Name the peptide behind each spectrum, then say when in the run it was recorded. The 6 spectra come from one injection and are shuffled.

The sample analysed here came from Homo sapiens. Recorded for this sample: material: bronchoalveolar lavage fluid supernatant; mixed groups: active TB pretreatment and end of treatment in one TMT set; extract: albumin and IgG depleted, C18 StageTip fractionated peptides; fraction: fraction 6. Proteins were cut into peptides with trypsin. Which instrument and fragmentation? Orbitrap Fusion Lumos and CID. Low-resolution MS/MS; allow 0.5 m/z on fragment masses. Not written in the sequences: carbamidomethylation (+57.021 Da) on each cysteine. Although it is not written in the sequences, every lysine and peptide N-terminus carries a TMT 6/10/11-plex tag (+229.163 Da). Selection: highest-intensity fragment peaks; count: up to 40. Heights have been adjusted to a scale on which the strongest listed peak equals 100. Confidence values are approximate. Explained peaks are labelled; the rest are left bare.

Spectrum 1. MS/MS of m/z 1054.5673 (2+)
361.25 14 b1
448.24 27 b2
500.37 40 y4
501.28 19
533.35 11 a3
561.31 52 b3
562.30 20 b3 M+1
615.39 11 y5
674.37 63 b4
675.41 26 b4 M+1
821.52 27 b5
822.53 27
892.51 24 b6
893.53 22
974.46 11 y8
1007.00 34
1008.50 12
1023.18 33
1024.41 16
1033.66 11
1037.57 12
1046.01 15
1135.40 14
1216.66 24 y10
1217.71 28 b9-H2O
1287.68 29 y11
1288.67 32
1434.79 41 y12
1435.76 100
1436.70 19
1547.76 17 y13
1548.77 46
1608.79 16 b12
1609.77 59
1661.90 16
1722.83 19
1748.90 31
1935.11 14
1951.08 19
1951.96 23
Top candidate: MSLIFANQTEEDILVR
Assignment confidence: 0.99
Retention time: 99.0 min

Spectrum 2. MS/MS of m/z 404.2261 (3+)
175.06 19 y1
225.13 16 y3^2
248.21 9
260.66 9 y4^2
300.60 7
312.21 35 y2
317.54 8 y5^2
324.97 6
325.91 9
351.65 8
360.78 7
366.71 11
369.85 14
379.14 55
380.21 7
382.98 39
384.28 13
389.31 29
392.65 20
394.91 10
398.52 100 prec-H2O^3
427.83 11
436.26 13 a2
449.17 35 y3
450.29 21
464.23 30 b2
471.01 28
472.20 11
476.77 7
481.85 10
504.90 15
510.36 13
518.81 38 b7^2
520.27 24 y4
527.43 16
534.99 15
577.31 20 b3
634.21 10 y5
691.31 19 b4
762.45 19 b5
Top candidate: SFLNAHHR
Assignment confidence: 0.99
Retention time: 29.0 min

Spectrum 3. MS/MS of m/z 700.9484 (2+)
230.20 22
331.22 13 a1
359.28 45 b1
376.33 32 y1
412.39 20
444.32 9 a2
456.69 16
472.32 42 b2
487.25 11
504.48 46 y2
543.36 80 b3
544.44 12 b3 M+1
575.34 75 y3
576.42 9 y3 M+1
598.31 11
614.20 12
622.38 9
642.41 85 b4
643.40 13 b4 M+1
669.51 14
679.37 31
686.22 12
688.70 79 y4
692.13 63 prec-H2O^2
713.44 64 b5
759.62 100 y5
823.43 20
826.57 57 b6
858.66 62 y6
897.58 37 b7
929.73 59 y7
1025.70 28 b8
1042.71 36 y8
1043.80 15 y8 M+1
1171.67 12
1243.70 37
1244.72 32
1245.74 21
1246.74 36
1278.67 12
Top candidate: ELAVALAQK
Assignment confidence: 0.99
Retention time: 71.5 min

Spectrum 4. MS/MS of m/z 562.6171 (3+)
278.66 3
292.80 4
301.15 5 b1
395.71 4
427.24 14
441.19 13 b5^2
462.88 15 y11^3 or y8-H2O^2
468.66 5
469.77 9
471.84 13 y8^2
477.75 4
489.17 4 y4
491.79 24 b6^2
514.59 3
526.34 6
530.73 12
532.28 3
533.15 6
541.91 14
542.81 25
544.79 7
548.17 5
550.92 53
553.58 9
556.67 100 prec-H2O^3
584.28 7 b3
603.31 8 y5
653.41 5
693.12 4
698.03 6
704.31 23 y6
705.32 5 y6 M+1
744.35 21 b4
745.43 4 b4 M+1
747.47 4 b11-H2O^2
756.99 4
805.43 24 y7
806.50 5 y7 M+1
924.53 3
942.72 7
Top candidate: APWCHTTNSQVR
Assignment confidence: 0.99
Retention time: 38.6 min

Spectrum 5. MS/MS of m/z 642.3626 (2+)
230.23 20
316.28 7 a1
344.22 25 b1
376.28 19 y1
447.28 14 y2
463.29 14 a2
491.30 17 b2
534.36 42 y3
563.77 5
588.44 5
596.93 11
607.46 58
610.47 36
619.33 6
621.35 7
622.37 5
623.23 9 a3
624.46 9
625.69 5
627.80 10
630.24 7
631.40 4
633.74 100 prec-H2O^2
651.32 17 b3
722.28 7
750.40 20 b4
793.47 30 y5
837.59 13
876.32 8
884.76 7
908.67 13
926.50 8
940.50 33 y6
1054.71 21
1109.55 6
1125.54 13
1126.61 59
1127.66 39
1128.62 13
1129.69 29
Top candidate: NFCVSAK
Assignment confidence: 0.99
Retention time: 54.6 min

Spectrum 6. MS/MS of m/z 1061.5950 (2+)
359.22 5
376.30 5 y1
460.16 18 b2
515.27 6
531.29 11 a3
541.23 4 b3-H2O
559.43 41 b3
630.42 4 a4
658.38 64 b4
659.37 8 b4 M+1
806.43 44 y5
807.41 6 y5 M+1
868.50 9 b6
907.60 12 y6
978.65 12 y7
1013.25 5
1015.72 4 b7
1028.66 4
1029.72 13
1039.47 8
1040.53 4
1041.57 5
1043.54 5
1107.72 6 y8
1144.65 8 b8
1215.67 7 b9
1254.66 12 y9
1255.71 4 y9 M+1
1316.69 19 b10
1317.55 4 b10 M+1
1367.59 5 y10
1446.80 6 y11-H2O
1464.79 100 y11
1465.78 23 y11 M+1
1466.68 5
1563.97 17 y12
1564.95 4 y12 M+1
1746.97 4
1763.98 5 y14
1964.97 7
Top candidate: ETVVPIFEATPGFEK
Assignment confidence: 0.99
Retention time: 94.4 min